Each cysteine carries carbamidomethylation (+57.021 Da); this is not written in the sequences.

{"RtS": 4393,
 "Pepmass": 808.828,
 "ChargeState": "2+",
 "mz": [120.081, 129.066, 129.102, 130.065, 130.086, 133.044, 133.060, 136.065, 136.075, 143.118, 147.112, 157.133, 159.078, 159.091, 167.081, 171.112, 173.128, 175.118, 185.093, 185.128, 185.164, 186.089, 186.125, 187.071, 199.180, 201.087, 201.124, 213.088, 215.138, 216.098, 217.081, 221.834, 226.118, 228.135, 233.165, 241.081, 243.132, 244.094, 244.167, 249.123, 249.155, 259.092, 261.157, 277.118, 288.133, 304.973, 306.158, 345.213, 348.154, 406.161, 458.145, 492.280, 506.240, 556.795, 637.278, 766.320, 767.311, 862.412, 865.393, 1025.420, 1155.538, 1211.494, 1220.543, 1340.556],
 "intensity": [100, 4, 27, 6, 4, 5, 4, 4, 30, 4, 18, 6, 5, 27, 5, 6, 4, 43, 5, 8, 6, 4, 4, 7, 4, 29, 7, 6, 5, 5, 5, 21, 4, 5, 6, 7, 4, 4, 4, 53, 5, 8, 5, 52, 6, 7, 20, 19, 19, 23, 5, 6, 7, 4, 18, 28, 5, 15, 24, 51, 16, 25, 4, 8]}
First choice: FEEWCVEMAEMR (very strong)
Mods: only the fixed ones; Formula: C69H101N17O22S3; Matched intensity: 60%; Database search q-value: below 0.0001; Protein: Ubiquitin carboxyl-terminal hydrolase 48 (Usp48, Q3V0C5); Location: 446-457; Taxon: Mus musculus; Order taken from the database: F1-E2, A9-E10
Peaks accounted for: 120.081 (imm F) | 133.044 (imm C(cam)) | 159.091 (imm W) | 175.118 (y1) | 201.087 (int(AE)) | 241.081 (int(EE-H2O)) | 249.123 (a2) | 259.092 (int(EE)) | 277.118 (b2) | 306.158 (y2) | 406.161 (b3) | 506.240 (y4) | 637.278 (y5) | 766.320 (y6) | 865.393 (y7) | 1025.420 (y8) | 1211.494 (y9) | 1340.556 (y10)

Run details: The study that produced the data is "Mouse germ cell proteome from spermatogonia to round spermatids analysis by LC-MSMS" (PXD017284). The biological material was derived from Mus musculus. Conditions of this sample: material: male germ cells; time: round spermatids; fraction: fraction 1. The protein sample was treated with trypsin for digestion. Spectra were acquired by HCD fragmentation; the instrument was Q Exactive HF.